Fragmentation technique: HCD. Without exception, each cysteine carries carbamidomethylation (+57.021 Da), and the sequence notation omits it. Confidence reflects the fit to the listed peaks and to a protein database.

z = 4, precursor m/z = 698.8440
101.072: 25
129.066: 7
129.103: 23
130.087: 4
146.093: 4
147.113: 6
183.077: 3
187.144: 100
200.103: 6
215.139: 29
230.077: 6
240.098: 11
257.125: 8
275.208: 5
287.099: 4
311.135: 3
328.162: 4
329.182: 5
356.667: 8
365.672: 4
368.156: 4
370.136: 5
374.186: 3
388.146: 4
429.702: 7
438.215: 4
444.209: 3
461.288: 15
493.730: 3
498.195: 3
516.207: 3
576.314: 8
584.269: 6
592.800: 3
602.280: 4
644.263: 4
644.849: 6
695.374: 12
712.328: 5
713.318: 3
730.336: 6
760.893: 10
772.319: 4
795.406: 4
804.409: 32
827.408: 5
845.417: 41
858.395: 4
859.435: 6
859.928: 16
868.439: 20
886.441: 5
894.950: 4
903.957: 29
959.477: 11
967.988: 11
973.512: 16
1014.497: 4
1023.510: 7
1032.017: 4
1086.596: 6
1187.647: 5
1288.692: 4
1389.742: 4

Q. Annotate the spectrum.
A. [(187.144, "a2"), (845.417, "y7"), (804.409, "y14++"), (215.139, "b2"), (903.957, "y16++"), (101.072, "imm Q"), (129.103, "y1-H2O"), (868.439, "y15++"), (859.928, "y15-NH3++"), (973.512, "y8"), (461.288, "y3"), (695.374, "y12++"), (967.988, "y17++"), (959.477, "y17-NH3++"), (760.893, "y13++"), (257.125, "int QQ"), (576.314, "y4"), (1023.510, "y18-NH3++"), (147.113, "y1"), (584.269, "b6-H2O"), (859.435, "y15-H2O++"), (200.103, "int QA"), (644.849, "y11++"), (730.336, "b7"), (230.077, "int NN(deam)"), (1086.596, "y9"), (329.182, "b3"), (275.208, "y2"), (1187.647, "y10"), (712.328, "b7-H2O"), (827.408, "y7-H2O"), (388.146, "int NN(deam)GT"), (1389.742, "y12"), (602.280, "b6"), (1288.692, "y11"), (1014.497, "b19-NH3++"), (858.395, "b8"), (795.406, "y14-H2O++"), (1032.017, "y18++"), (894.950, "y16-H2O++"), (130.087, "y1-NH3"), (287.099, "int NN(deam)G"), (328.162, "int QQA"), (713.318, "b7-NH3"), (444.209, "b4")]

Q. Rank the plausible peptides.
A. TINN(deam)GTQQQAQSMTTTIKPGDDWKK (prob. 0.98)